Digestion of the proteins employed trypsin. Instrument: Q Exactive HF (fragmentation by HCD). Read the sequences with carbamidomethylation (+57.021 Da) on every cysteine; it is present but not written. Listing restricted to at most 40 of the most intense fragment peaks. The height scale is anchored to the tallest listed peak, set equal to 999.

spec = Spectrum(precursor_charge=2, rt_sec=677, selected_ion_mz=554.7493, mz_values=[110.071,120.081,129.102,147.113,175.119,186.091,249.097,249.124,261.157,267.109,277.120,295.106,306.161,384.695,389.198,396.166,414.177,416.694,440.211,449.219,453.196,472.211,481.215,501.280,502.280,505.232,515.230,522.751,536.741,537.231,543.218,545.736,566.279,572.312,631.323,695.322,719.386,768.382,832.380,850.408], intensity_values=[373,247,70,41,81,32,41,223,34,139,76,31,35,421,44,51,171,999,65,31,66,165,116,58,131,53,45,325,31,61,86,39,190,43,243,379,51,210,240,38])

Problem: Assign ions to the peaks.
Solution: 175.119 is y1, 306.161 is y2, 453.196 is y3, 566.279 is y4, 695.322 is y5, 832.380 is y6, 416.694 is y6++, 481.215 is y7++, 277.120 is b2, 414.177 is b3, 543.218 is b4, 389.198 is y3-CH4SO, 502.280 is y4-CH4SO, 631.323 is y5-CH4SO, 768.382 is y6-CH4SO, 384.695 is y6-CH4SO++, 449.219 is y7-CH4SO++, 472.211 is y7-H2O++, 396.166 is b3-H2O, 249.124 is a2, 522.751 is parent-CH4SO++, 249.097 is internal EH-H2O, 267.109 is internal EH, 110.071 is immonium H, 120.081 is immonium F

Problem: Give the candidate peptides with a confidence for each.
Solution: FEHELM(ox)MR (confidence 90%); FEHELMM(ox)R (confidence 10%)
The fragments leave the site open.

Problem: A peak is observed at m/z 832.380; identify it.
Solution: The peak at m/z 832.380 belongs to y6, i.e. the last 6 residues (HELMMR), charge 1+.